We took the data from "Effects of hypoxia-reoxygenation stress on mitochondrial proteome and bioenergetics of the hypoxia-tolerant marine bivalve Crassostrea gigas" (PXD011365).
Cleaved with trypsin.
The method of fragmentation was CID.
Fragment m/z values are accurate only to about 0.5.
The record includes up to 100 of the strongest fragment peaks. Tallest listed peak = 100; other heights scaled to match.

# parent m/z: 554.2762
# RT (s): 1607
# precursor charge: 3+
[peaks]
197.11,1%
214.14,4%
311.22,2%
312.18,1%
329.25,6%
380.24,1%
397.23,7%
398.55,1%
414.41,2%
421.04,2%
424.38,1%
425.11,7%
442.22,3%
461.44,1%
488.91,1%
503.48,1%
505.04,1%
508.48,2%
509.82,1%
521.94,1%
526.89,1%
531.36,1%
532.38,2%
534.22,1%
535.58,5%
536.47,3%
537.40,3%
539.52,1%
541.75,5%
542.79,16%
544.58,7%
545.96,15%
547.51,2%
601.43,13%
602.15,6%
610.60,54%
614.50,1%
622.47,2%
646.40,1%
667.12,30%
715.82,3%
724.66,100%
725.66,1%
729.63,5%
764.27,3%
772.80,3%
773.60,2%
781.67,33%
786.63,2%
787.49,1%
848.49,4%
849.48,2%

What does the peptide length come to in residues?
The peptide is 14 residues long.

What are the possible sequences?
VNDIENKPENPYTK
Assignment confidence: very high

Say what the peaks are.
214.14 [b2], 329.25 [b3], 442.22 [b4], 508.48 [y4], 545.96 [y9 2+], 601.43 [y10-H2O 2+], 610.60 [y10 2+], 667.12 [y11 2+], 724.66 [y12 2+], 781.67 [y13 2+], 848.49 [y7], 849.48 [y7 isotope]

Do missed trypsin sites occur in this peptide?
Zero.

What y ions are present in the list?
y4, y7, y9, y10, y11, y12 and y13.

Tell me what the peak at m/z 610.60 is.
The identity of the m/z 610.60 peak is y10 2+: the last 10 residues (ENKPENPYTK), charge 2+.

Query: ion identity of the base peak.
m/z: 724.66 | Ion: y12 2+ | Description: the last 12 residues (DIENKPENPYTK), charge 2+